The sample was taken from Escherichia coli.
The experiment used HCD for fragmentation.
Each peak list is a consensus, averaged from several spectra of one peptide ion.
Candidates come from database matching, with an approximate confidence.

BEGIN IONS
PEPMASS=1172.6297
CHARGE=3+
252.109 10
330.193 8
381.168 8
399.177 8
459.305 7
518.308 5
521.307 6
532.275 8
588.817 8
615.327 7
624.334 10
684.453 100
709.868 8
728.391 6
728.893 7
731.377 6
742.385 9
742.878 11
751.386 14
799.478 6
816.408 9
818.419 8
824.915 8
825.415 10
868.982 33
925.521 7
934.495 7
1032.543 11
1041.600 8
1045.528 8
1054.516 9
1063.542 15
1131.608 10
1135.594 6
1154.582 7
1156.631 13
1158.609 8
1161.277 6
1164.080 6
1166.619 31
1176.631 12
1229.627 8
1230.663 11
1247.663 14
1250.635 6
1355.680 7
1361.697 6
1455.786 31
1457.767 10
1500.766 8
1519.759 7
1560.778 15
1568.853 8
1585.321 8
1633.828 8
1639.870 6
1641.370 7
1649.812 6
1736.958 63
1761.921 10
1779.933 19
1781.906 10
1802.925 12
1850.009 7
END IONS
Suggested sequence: HPLAVSSLEELANGTFLPAIGEIDELDPKGVKR
Reliability: almost certain, 99%
Mods: none
Chemical formula: C157H255N41O50
Share of listed intensity explained: 70%
Cleavages seen: 18 of 32
Organism: Escherichia coli
Order not shown by the fragments: H1-P2, L3-V5, S6-E9, P18-A19, G21-I23, E25-L26, P28-K29, G30-R33
Peaks accounted for: 330.193 b3-H2O | 459.305 y4 | 518.308 b5 | 521.307 y9++ | 532.275 b10++ | 588.817 b11++ | 615.327 b12-H2O++ | 624.334 b12++ | 684.453 y6 | 709.868 b14++ | 728.391 y13++ | 728.893 y13++ isotope | 751.386 b15-H2O++ | 799.478 y7 | 824.915 b16-H2O++ | 825.415 b16-NH3++ | 868.982 y16++ | 925.521 y17++ | 934.495 b9 | 1041.600 y9 | 1045.528 b10-H2O | 1063.542 b10 | 1156.631 y10 | 1158.609 b11-H2O | 1166.619 prec-H2O+++ | 1176.631 b11 | 1247.663 b12 | 1361.697 b13 | 1455.786 y13 | 1519.759 b15 | 1568.853 y14 | 1641.370 y31++ | 1649.812 b16-NH3 | 1736.958 y16 | 1761.921 b17-H2O | 1779.933 b17 | 1850.009 y17